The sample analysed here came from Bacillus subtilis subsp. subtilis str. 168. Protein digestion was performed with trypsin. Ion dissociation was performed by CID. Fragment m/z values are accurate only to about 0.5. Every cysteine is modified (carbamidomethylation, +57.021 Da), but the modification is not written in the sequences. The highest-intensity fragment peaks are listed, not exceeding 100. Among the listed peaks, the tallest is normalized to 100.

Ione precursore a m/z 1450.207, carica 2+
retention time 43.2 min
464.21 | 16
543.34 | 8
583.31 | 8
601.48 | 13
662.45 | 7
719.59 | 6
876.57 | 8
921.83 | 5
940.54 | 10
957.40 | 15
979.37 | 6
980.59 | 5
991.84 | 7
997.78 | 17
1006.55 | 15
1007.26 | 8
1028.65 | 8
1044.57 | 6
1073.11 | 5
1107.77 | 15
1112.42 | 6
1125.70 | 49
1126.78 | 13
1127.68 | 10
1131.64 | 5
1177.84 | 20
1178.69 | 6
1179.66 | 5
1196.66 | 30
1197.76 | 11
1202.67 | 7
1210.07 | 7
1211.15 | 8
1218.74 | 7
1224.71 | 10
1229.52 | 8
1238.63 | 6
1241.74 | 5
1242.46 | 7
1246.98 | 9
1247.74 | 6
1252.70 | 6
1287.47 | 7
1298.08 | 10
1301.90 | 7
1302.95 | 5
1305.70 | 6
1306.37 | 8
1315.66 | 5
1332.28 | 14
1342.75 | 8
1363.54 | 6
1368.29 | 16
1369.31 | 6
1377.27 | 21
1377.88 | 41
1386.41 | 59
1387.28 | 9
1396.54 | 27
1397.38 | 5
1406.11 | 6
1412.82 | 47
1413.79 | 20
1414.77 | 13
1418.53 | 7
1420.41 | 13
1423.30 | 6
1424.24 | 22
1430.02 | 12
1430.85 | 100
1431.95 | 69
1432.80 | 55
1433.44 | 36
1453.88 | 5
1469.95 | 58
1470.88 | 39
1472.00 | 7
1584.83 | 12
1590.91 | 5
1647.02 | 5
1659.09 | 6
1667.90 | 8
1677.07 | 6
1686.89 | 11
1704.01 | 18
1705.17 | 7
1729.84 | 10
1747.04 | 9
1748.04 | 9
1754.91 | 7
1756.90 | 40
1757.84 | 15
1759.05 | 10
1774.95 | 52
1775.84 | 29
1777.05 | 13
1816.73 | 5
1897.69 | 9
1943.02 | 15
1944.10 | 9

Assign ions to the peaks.
- y4, 464.21
- y5, 601.48
- y9, 957.40
- y10, 1028.65
- y11, 1125.70
- y12, 1196.66
- y14, 1469.95
- y15, 1584.83
- y17, 1754.91
- y19++, 1006.55
- y23++, 1241.74
- y24++, 1305.70
- b8, 1044.57
- b10, 1202.67
- b11, 1315.66
- b12, 1430.85
- b13, 1590.91
- b14, 1704.01
- b15, 1774.95
- b17, 1943.02
- y5-H2O, 583.31
- y9-NH3, 940.54
- y11-H2O, 1107.77
- y19-H2O++, 997.78
- b12-H2O, 1412.82
- b14-NH3, 1686.89
- b15-H2O, 1756.90
- y11 isotope, 1126.78
- y12 isotope, 1197.76
- b12 isotope, 1431.95
- y14 isotope, 1470.88
- b14 isotope, 1705.17
- b15-H2O isotope, 1757.84
- b15 isotope, 1775.84
- b17 isotope, 1944.10

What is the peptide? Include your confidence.
ECQELVERTGIDCLAPALGSVHGPYK (99%)

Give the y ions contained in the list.
y4, y5, y9, y10, y11, y12, y14, y15, y17, y19, y23 and y24.

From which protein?
Probable fructose-bisphosphate aldolase (fbaA, P13243), residues 160 to 185.

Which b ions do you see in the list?
b8, b10, b11, b12, b13, b14, b15 and b17.

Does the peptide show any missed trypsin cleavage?
1, namely after R8.